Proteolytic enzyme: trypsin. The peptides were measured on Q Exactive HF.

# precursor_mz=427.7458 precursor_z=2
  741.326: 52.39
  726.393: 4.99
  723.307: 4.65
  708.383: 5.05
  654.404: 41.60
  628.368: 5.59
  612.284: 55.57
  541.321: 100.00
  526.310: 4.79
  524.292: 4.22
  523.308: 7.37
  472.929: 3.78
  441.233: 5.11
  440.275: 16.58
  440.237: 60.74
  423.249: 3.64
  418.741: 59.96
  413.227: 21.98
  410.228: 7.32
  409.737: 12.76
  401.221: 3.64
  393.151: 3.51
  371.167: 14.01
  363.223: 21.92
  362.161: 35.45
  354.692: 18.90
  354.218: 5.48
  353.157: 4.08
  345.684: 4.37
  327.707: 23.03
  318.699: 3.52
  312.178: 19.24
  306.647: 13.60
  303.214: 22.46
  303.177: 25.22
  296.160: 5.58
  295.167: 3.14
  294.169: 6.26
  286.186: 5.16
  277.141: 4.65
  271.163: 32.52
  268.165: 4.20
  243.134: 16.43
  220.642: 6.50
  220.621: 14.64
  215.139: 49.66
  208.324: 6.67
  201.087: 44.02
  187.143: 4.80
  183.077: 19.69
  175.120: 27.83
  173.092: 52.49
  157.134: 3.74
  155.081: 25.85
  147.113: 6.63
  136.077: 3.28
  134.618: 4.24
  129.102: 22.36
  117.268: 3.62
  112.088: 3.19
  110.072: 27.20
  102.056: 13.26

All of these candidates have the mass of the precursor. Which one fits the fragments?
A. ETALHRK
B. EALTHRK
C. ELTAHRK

B
Tally of matched b and y ions: 6 for A, 11 for B and 7 for C.

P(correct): 99%
Peak assignments: 147.113: y1, 303.214: y2, 440.275: y3, 541.321: y4, 271.163: y4++, 654.404: y5, 327.707: y5++, 363.223: y6++, 201.087: b2, 708.383: b6, 354.692: b6++, 129.102: y1-H2O, 286.186: y2-NH3, 423.249: y3-NH3, 523.308: y4-H2O, 524.292: y4-NH3, 318.699: y5-H2O++, 354.218: y6-H2O++, 183.077: b2-H2O, 296.160: b3-H2O, 345.684: b6-H2O++, 102.056: a1, 173.092: a2, 418.741: parent-H2O++, 187.143: internal-LT-CO, 215.139: internal-LT, 294.169: internal-HR, 110.072: immonium H, 112.088: immonium R-NH3